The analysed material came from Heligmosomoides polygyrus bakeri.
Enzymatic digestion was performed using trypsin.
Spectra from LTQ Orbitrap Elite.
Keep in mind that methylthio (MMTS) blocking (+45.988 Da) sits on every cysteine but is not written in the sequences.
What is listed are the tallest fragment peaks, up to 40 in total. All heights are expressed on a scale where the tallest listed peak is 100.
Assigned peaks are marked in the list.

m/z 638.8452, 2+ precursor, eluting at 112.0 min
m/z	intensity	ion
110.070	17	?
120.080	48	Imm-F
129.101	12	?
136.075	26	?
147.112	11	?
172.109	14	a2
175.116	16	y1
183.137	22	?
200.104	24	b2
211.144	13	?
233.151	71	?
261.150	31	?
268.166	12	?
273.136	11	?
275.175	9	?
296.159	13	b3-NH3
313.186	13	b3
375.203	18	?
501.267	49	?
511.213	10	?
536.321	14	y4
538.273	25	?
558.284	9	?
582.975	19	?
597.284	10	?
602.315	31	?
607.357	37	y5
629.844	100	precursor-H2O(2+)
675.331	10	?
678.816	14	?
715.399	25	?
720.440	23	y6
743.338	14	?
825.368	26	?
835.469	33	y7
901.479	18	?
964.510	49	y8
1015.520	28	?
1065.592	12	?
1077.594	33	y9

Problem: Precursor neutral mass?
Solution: It is 1275.676 Da, since (m/z − 1.00728) × 2 gives that value.

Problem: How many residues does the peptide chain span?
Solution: The peptide has 11 residues.

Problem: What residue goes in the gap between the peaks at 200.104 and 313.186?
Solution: Between the peaks lies a gap of 113.082, matching leucine or isoleucine (L/I), for which the residue mass is 113.084.

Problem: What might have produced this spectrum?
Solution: QAIEDIATFIR (0.99)

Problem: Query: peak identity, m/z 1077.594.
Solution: mz=1077.594; ion=y9; description=the last 9 residues (IEDIATFIR), charge 1+

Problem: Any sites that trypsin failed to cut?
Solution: No missed sites.

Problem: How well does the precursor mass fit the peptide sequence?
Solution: The calculated value is m/z 638.8484, and the resulting error is -5.1 ppm.

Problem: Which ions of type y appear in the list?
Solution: y1, y4, y5, y6, y7, y8 and y9.